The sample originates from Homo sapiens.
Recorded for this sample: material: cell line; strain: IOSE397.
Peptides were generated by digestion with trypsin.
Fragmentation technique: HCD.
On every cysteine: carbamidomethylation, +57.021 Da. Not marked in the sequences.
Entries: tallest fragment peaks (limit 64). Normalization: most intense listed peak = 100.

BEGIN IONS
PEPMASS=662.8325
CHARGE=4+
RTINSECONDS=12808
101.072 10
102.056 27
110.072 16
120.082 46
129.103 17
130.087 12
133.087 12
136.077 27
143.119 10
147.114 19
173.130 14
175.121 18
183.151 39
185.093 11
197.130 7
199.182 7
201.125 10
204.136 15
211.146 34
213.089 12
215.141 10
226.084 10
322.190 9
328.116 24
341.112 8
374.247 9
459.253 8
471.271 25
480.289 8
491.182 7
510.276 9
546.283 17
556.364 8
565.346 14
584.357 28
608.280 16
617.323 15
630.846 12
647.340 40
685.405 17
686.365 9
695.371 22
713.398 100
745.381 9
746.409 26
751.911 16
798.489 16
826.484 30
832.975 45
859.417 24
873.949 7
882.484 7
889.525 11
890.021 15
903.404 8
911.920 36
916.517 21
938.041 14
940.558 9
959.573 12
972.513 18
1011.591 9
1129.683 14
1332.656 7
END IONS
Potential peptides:
  RNSLIELPDDYSCLLNQASHFR (prob. 0.99)
Monoisotopic mass: 2647.2813 Da; Error: +7.4 ppm; Backbone bonds with an ion: 13 of 21; Neutral mass: 2647.301 Da; Order not shown by the fragments: R1-L4, P8-Y11, S12-L14
Peak annotations: 101.072 is immonium Q | 102.056 is immonium E | 110.072 is immonium H | 120.082 is immonium F | 136.077 is immonium Y | 173.130 is int(SL-CO) | 175.121 is y1 | 183.151 is int(LP-CO) | 185.093 is int(PD-CO) | 201.125 is int(SL) | 211.146 is int(LP) | 213.089 is int(PD) | 322.190 is y2 | 328.116 is int(PDD) | 459.253 is y3 | 471.271 is b4 | 491.182 is int(PDDY) | 546.283 is y4 | 556.364 is a5 | 584.357 is b5 | 608.280 is y15³⁺ | 617.323 is y5 | 685.405 is a6 | 713.398 is b6 | 745.381 is y6 | 798.489 is a7 | 826.484 is b7 | 859.417 is y7 | 903.404 is y15-NH3²⁺ | 911.920 is y15²⁺ | 972.513 is y8 | 1332.656 is y11